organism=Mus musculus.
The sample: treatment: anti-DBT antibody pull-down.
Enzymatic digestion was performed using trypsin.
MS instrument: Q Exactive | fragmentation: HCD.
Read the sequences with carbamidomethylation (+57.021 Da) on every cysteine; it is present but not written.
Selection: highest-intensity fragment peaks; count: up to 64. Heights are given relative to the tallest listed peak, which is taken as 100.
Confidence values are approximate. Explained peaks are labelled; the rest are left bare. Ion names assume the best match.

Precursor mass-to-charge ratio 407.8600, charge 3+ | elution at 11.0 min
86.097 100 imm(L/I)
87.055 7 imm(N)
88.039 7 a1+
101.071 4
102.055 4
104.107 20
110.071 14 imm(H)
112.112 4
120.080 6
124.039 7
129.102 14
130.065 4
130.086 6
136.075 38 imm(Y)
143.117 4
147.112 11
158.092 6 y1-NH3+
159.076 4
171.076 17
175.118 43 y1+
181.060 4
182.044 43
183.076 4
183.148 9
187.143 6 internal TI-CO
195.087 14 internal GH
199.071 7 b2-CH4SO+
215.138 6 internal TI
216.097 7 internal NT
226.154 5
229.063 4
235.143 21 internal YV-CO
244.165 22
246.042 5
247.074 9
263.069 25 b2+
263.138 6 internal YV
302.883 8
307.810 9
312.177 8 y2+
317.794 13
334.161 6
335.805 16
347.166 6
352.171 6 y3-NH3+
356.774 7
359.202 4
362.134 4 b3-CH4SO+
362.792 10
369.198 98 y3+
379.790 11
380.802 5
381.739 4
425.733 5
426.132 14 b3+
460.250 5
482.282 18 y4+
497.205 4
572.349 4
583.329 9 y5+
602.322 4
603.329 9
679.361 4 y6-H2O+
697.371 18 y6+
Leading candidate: DM[Oxidation]YVNTIGHR
How sure: secure
Elemental formula: C51H80N16O17S
Theoretical neutral mass: 1220.5608 Da
Error: -2.2 ppm
Matched intensity: 59%
Bonds covered: 8 of 9
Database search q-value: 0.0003
Protein match: Enoyl-CoA delta isomerase 1, mitochondrial (Eci1, P42125)
Measured neutral mass: 1220.558 Da
Order not fixed by the main ion series: D1-M2